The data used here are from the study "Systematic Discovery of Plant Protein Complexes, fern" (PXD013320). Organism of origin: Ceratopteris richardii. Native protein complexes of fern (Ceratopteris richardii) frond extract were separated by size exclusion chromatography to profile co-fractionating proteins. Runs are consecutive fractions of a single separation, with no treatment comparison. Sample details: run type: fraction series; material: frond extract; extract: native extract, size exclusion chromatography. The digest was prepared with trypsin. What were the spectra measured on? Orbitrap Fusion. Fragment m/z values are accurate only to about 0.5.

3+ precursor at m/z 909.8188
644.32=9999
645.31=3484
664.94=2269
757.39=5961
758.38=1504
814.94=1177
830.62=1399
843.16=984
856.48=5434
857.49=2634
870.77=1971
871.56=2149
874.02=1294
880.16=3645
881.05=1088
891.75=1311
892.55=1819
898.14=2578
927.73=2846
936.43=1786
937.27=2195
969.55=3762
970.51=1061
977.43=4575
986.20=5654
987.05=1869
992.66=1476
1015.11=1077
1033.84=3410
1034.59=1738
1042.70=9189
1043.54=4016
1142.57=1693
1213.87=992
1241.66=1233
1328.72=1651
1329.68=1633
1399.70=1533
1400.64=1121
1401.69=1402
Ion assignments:
ion	m/z
y(6)	644.32
y(7)	757.39
y(8)	856.48
y(9)	969.55
y(12)	1328.72
y(12)^2	664.94
y(16)^2	843.16
y(17)^2	892.55
b(10)	1142.57
b(11)	1241.66
b(13)	1399.70
b(15)^2	830.62
b(16)^2	880.16
b(17)^2	936.43
b(18)^2	986.20
b(19)^2	1042.70
y(6) 13C	645.31
y(7) 13C	758.38
y(8) 13C	857.49
y(9) 13C	970.51
y(12) 13C	1329.68
b(13) 13C	1400.64
Interpretation: KGEDVWDNVVVGTPYVIVLPDGSLR, probability 0.90
Molecular formula: C124H195N31O38
Calculated mass: 2726.4279 Da
Precursor mass error: +2.4 ppm
Intensity explained: 65%
Bond coverage: 10 of 24
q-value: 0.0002
Protein match: Glycosyl hydrolase family 32 N-terminal domain-containing protein (KP509_33G041100, A0A8T2QNV7)
Location: 320-344